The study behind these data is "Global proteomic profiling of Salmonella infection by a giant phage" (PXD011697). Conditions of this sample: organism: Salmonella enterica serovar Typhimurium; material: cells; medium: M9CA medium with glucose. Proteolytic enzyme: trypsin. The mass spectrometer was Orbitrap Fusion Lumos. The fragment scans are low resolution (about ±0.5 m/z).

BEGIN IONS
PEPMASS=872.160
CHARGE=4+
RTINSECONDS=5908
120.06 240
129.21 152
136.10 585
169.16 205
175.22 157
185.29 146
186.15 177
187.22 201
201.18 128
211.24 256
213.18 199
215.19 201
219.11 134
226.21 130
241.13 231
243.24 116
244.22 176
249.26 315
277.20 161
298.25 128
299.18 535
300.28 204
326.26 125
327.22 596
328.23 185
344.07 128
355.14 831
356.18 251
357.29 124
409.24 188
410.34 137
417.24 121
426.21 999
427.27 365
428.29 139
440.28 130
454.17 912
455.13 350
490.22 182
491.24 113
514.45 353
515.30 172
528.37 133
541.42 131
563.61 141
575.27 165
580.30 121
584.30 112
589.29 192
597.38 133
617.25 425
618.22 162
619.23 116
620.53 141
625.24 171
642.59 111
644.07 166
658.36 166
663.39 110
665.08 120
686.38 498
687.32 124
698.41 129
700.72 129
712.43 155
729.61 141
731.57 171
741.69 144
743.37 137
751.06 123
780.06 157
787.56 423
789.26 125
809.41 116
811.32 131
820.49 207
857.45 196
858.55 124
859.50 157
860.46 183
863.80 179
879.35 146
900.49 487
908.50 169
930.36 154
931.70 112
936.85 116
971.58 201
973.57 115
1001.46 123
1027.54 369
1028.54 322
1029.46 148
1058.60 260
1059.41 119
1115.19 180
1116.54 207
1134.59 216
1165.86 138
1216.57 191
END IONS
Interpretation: (-17.03)-QENVYYYITTLNENYHMPAMPAGAEEGIRK
How sure: near certain, 99%
Mods: cyclisation to pyroglutamate on the N-terminus; Formula: C155H229N39O49S2; Theoretical neutral mass: 3484.6068 Da; Backbone bonds with an ion: 10 of 29; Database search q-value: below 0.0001; Observed mass: 3484.611 Da
Assignments:
136.10	immonium Y
241.13	b2
327.22	a3
355.14	b3
356.18	b3 13C
426.21	a4
454.17	b4
455.13	b4 13C
514.45	y10++
584.30	y5-H2O
589.29	a5
617.25	b5
618.22	b5 13C
686.38	b11++
859.50	y8
879.35	y16++
930.36	y9
1001.46	y18++
1027.54	y10